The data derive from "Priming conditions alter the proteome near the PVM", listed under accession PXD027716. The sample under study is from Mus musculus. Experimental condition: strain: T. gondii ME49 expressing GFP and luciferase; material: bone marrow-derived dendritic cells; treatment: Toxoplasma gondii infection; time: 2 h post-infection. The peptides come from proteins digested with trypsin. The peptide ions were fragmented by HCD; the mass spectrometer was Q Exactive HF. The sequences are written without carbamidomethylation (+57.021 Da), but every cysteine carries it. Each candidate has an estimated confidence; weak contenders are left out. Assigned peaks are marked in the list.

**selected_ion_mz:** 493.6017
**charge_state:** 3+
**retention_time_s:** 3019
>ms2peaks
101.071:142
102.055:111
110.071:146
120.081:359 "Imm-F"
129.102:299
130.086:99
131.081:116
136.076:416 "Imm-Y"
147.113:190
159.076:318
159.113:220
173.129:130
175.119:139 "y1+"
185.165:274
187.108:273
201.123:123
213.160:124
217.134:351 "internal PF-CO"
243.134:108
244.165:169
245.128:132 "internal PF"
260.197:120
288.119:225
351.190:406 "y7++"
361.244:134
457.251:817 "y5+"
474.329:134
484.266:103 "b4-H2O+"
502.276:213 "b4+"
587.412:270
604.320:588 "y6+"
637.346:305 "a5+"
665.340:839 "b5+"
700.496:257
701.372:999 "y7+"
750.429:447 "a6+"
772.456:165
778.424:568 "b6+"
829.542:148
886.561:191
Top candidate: RPFTYLPFGAGPR (0.99)
Molecular formula: C71H103N19O16
Precursor error: +0.2 ppm
Explained intensity: 60%
Taxon: Mus musculus
Further peaks fit a co-eluting peptide: TGEILLTLK (2+, m/z 494.31): y1+ 147.11, b2+ 159.08, y2+ 260.20, b3+ 288.12, y3+ 361.24, y4+ 474.33, y5+ 587.41, y6+ 700.50, y7+ 829.54, y8+ 886.56